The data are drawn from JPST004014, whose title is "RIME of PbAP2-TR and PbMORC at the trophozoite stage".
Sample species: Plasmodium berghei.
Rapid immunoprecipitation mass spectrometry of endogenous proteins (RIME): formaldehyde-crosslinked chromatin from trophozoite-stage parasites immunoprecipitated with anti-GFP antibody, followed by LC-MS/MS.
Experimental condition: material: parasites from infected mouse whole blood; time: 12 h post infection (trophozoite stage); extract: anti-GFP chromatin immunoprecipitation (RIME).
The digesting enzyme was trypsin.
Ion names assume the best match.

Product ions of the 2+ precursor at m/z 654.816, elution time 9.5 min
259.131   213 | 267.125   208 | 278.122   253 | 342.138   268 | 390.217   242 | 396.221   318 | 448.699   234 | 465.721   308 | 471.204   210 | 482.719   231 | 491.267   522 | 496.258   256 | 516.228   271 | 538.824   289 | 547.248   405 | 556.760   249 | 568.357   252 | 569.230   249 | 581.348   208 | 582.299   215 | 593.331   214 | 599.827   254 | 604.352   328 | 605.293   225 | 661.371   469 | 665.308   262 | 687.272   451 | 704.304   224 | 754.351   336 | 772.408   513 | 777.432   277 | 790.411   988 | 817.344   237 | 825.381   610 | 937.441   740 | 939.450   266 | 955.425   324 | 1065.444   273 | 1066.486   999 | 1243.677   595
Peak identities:
390.217	y3
491.267	y4
604.352	y5
661.371	y6
687.272	b6-H2O
772.408	y7-H2O
790.411	y7
937.441	y8
1066.486	y9
Ranked matches:
- EIEM[+15.9949]EGLTWGK, confident
Theoretical neutral mass: 1307.6068 Da
Bond coverage: 7 of 10
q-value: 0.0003
Species: Plasmodium berghei
Observed mass: 1307.617 Da